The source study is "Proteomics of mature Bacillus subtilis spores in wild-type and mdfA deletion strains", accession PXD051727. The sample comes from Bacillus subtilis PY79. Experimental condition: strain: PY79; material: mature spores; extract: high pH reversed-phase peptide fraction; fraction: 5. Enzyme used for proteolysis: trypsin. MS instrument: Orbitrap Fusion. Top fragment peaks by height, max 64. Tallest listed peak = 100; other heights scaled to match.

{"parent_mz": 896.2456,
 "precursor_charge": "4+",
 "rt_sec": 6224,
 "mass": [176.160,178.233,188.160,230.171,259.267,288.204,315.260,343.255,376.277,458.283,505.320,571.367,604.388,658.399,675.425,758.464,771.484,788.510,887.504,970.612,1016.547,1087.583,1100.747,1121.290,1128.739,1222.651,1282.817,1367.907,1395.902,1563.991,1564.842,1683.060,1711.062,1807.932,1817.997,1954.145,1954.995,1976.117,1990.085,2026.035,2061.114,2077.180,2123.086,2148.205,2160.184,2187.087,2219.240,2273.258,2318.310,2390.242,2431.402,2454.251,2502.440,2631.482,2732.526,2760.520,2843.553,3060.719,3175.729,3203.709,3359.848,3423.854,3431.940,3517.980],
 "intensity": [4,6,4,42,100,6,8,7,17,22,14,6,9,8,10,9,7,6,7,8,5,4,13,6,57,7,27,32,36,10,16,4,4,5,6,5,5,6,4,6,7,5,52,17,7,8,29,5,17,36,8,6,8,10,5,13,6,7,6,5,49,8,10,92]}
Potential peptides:
  [TMT6plex]-IDLSLK[TMT6plex]PGLPAFQDTAAVLAEEM[Oxidation]AVEK[TMT6plex] + a sodium ion in place of a proton (+21.982 Da) (site open) [90%]
Observed mass: 3580.953 Da
What each peak is:
* 376.277 = y1 +K[TMT6plex]
* 505.320 = y2 +E
* 604.388 = y3 +V
* 675.425 = y4 +A
* 2187.087 = y18
* 2454.251 = y21 +PGL
* 343.255 = b1 +[TMT6plex]-I
* 458.283 = b2 +D
* 571.367 = b3 +L
* 658.399 = b4 +S
* 771.484 = b5 +L
* 1128.739 = b6 +K[TMT6plex]
* 1282.817 = b8 +PG
* 1395.902 = b9 +L
* 1563.991 = b11 +PA
* 1711.062 = b12 +F
* 1976.117 = b14 +QD[Cation:Na]
* 2077.180 = b15 +T
* 2148.205 = b16 +A
* 2219.240 = b17 +A
* 2318.310 = b18 +V
* 2431.402 = b19 +L
* 2502.440 = b20 +A
* 2631.482 = b21 +E
* 2760.520 = b22 +E
* 758.464 = y5-CH4SO
* 887.504 = y6-CH4SO
* 1016.547 = y7-CH4SO
* 1087.583 = y8-CH4SO
* 1807.932 = y15-CH4SO
* 1954.995 = y16-CH4SO
* 2026.035 = y17-CH4SO
* 2123.086 = y18-CH4SO
* 2390.242 = y21-CH4SO
* 3060.719 = y25-CH4SO
* 3175.729 = y26-CH4SO
* 2843.553 = b23-CH4SO
* 315.260 = a1
* 1100.747 = a6
* 1367.907 = a9
* 1683.060 = a12
* 2732.526 = a22
* 230.171 = intact tag